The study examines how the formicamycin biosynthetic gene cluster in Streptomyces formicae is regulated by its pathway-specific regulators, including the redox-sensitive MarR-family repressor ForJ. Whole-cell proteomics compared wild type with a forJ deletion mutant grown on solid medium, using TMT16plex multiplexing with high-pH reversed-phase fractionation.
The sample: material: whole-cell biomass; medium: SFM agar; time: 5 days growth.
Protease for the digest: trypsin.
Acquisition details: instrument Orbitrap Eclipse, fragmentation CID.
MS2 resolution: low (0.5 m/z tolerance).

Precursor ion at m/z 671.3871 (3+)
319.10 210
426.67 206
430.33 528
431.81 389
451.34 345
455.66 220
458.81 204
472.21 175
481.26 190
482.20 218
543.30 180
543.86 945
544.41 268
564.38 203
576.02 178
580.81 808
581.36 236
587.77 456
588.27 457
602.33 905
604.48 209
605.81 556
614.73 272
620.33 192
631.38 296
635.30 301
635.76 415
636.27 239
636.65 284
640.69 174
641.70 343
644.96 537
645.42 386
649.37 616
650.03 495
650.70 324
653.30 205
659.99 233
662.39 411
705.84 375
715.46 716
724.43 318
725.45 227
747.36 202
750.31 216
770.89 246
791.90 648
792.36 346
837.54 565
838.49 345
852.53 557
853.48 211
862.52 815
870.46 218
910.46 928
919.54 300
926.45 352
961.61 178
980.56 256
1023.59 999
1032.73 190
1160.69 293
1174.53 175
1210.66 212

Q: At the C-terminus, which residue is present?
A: Arginine, R.

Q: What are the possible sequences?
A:
* [TMTpro]-TLTLEVAQHLGDGVVR (prob. 0.99)

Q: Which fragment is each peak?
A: 426.67 -> y(8)^2, 430.33 -> y(4), 576.02 -> y(11)^2, 580.81 -> b(8)^2, 602.33 -> y(6), 620.33 -> b(3), 631.38 -> y(12)-H2O^2, 640.69 -> y(12)^2 or b(9)-H2O^2, 649.37 -> b(9)^2, 705.84 -> b(10)^2, 715.46 -> y(7), 747.36 -> y(14)^2, 791.90 -> b(12)^2, 852.53 -> y(8), 853.48 -> y(8) M+1, 862.52 -> b(5), 870.46 -> b(14)^2, 919.54 -> b(15)^2, 961.61 -> b(6), 980.56 -> y(9), 1032.73 -> b(7), 1160.69 -> b(8)

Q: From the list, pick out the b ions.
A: b3, b5, b6, b7, b8, b9, b10, b12, b14 and b15.

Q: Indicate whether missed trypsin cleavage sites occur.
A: It has none.

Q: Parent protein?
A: ATP synthase subunit beta (atpD, A0A291QFM2), residues 53 to 68.

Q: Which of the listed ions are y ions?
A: y4, y6, y7, y8, y9, y11 and y14.